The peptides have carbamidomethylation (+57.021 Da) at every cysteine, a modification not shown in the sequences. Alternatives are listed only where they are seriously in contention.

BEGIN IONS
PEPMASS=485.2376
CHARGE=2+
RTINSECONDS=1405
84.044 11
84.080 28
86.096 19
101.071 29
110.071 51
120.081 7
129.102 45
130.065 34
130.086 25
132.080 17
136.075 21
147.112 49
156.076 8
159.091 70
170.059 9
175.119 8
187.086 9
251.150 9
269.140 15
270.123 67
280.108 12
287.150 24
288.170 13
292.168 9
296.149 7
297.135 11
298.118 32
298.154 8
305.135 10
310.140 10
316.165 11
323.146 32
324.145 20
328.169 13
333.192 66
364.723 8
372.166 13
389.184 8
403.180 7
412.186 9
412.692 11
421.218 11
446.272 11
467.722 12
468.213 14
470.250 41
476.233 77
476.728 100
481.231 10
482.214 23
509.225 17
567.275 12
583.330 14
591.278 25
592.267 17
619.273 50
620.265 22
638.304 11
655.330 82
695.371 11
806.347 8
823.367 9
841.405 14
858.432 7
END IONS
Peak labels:
147.112	y1
333.192	y2
470.250	y3
655.330	y5
328.169	y5^2+
841.405	y6
372.166	b3
823.367	b6
412.186	b6^2+
129.102	y1-H2O
130.086	y1-NH3
316.165	y2-NH3
638.304	y5-NH3
412.692	y6-NH3^2+
297.135	b2-H2O
298.118	b2-NH3
482.214	b4-H2O
619.273	b5-H2O
310.140	b5-H2O^2+
403.180	b6-H2O^2+
101.071	a1
287.150	a2
476.233	precursor-H2O^2+
476.728	precursor-NH3^2+
296.149	HW-CO internal
323.146	GQH internal
324.145	HW internal
509.225	WGQH internal
84.044	immonium Q-NH3
84.080	immonium K-NH3
110.071	immonium H
159.091	immonium W
Putative peptide: QWGQHWK, probability 99%
Modified residues: none
Calculated mass: 968.4617 Da
Mass error: -1.1 ppm
Matched intensity: 68%
Bonds covered: 6 of 6
Precursor neutral mass: 968.461 Da

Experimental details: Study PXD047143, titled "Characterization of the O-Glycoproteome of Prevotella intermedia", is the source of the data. The sample is from Prevotella intermedia ATCC 25611 = DSM 20706. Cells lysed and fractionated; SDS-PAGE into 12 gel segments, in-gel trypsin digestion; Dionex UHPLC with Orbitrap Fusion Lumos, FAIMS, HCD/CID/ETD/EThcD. The protein sample was treated with trypsin for digestion. The instrument was Orbitrap Fusion Lumos.